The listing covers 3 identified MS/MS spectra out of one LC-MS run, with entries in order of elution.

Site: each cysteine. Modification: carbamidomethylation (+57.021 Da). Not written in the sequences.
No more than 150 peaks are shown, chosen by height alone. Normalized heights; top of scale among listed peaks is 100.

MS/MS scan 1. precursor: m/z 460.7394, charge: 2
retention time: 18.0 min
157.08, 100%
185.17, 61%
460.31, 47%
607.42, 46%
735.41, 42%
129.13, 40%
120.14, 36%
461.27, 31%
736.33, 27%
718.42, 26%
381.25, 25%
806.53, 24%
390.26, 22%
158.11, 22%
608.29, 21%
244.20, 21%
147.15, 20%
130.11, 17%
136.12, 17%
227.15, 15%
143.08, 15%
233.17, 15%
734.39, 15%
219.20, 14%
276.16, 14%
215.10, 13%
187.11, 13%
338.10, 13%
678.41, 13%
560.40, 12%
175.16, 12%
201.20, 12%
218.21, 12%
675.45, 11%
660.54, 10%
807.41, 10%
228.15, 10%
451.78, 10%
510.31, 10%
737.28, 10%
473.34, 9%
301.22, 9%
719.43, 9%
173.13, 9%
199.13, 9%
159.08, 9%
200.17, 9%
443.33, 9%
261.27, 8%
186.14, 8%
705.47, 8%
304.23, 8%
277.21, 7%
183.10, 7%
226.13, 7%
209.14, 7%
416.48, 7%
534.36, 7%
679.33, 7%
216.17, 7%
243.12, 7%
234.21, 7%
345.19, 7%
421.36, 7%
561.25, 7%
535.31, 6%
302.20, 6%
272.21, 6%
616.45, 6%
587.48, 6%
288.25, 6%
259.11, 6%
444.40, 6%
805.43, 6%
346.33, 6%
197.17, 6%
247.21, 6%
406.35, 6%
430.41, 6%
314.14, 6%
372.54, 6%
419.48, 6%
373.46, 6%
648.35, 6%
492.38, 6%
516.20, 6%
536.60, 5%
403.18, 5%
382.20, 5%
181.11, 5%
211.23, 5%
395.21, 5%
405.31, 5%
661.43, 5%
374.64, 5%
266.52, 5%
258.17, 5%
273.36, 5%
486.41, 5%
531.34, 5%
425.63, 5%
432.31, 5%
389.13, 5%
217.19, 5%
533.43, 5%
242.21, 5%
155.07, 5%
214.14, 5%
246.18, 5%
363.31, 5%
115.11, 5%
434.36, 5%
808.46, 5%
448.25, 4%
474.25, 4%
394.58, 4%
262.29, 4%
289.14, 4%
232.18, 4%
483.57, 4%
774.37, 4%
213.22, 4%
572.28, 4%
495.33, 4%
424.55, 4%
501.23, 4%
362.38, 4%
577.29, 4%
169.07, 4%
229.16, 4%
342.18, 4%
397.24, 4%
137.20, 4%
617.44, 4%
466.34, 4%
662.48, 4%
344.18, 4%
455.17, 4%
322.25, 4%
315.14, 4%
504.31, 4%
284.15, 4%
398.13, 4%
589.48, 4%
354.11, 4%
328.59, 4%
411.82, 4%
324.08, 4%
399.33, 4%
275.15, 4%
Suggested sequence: ALEPEYAK - 99%
Elemental formula: C42H65N9O14; Taxon: Exaiptasia diaphana; Residues whose order the peaks leave open: A1-L2
Annotated peaks: 157.08 [a2+]; 185.17 [b2+]; 607.42 [y5+]; 129.13 [y1-H2O+]; 736.33 [y6+]; 718.42 [y6-H2O+]; 381.25 [y3+]; 608.29 [y5+ iso1]; 147.15 [y1+]; 136.12 [immonium Y]; 218.21 [y2+]; 451.78 [precursor-H2O++]; 510.31 [y4+]; 737.28 [y6+ iso1]; 719.43 [y6-H2O+ iso1]; 314.14 [b3+]; 382.20 [y3+ iso1]; 774.37 [b7+]

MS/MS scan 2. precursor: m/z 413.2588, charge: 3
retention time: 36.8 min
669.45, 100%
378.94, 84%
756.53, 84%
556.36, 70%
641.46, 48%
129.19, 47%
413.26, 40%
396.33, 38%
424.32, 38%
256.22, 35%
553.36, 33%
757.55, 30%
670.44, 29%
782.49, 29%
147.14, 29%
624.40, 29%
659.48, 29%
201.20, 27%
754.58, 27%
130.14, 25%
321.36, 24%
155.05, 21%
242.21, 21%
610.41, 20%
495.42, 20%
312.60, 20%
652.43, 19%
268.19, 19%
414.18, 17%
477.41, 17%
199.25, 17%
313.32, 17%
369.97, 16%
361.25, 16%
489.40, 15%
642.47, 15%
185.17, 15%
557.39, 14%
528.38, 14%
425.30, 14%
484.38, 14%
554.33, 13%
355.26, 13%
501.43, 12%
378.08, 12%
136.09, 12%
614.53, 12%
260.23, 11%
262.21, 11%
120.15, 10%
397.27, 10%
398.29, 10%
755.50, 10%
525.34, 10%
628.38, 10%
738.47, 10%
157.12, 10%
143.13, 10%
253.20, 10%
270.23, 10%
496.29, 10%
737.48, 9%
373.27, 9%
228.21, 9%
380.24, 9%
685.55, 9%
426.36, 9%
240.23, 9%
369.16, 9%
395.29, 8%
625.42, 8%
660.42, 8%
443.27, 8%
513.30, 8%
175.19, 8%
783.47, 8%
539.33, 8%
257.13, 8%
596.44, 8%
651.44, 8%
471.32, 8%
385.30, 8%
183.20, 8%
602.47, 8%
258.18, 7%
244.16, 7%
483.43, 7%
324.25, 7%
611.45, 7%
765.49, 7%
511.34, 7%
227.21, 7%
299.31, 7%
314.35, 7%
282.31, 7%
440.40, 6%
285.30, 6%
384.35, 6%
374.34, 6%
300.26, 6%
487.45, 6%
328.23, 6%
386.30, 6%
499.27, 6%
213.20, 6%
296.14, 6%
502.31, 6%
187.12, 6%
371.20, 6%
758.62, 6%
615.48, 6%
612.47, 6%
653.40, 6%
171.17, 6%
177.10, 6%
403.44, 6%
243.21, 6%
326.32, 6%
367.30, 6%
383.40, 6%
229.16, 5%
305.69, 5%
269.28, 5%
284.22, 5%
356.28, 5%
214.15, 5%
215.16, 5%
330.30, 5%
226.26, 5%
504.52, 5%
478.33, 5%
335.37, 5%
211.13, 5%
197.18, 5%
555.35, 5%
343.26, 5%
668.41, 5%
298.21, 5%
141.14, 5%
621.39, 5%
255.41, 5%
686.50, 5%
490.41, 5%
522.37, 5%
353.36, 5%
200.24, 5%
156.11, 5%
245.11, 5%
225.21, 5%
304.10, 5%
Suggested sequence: RVPAEAIQLLK - 98%
Elemental formula: C56H100N16O15; Taxon: Exaiptasia diaphana; Residues whose order the peaks leave open: R1-V2
Annotated peaks: 129.19 [a1+ or y1-H2O+]; 396.33 [a4+]; 424.32 [b4+]; 256.22 [b2+]; 553.36 [b5+]; 147.14 [y1+]; 624.40 [b6+]; 425.30 [b4+ iso1]; 484.38 [y4-NH3+]; 554.33 [b5+ iso1]; 501.43 [y4+]; 614.53 [y5+]; 260.23 [y2+]; 737.48 [b7+]; 373.27 [y3+]; 228.21 [a2+]; 685.55 [y6+]; 625.42 [b6+ iso1]; 443.27 [y8++]; 615.48 [y5+ iso1]; 686.50 [y6+ iso1]; 353.36 [b3+]

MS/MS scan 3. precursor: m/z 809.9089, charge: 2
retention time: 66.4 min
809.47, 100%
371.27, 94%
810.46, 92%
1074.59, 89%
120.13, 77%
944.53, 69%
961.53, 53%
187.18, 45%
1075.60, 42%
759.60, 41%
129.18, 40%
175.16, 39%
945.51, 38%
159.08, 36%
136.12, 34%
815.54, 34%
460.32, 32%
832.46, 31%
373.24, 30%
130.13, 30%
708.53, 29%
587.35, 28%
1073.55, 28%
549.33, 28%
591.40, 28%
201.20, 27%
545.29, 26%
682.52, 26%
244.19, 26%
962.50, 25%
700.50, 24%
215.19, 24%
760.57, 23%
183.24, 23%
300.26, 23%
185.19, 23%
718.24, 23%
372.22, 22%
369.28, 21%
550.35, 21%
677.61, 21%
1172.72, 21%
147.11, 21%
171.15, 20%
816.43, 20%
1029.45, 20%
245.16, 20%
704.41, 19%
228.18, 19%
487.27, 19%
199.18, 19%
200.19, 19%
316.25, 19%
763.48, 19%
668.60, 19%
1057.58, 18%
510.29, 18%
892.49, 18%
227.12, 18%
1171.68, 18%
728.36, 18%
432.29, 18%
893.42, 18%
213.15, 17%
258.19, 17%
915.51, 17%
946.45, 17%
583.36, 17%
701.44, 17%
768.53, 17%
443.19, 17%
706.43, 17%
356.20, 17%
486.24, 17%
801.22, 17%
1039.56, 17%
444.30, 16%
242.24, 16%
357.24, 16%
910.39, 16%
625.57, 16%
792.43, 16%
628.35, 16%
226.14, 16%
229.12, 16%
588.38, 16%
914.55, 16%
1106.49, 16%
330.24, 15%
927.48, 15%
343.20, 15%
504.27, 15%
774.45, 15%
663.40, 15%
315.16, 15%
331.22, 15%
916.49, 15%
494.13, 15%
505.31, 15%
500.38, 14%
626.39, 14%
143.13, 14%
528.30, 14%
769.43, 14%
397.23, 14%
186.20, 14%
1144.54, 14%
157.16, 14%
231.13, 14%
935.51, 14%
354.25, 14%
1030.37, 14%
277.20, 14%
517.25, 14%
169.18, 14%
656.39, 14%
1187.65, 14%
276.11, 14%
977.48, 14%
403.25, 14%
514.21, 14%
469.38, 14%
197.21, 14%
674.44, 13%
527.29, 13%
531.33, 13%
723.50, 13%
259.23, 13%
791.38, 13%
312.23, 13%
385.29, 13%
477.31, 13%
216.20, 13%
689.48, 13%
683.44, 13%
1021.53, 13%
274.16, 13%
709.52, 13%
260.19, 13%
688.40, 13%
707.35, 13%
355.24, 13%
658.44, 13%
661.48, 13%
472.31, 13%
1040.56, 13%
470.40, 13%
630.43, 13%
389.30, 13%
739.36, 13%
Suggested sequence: STENILEQLMSPTR - 99%
Elemental formula: C67H115N19O25S; Taxon: Exaiptasia diaphana; Residues whose order the peaks leave open: S1-N4
Annotated peaks: 1074.59 [y9+]; 961.53 [y8+]; 1075.60 [y9+ iso1]; 175.16 [y1+]; 460.32 [y4+]; 832.46 [y7+]; 373.24 [y3+]; 591.40 [y5+]; 545.29 [b5+]; 962.50 [y8+ iso1]; 171.15 [b2-H2O+]; 704.41 [y6+]; 1057.58 [y9-NH3+]; 432.29 [b4+]; 258.19 [y2-H2O+]; 915.51 [b8+]; 356.20 [y3-NH3+]; 801.22 [precursor-H2O++]; 528.30 [b5-NH3+]; 157.16 [y1-H2O+]; 1187.65 [y10+]; 276.11 [y2+]; 527.29 [b5-H2O+]; 658.44 [b6+]; 630.43 [a6+]

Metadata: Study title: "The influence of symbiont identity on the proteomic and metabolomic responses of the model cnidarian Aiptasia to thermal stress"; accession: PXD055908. The material is from Exaiptasia diaphana. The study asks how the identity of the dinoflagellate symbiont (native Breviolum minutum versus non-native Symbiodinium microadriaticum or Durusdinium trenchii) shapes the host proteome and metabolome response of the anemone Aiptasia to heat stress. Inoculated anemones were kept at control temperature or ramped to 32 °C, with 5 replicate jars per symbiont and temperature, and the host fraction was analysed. The protease used was trypsin. Data were collected with HCD fragmentation on Orbitrap Fusion Lumos. The fragment scans are low resolution (about ±0.5 m/z).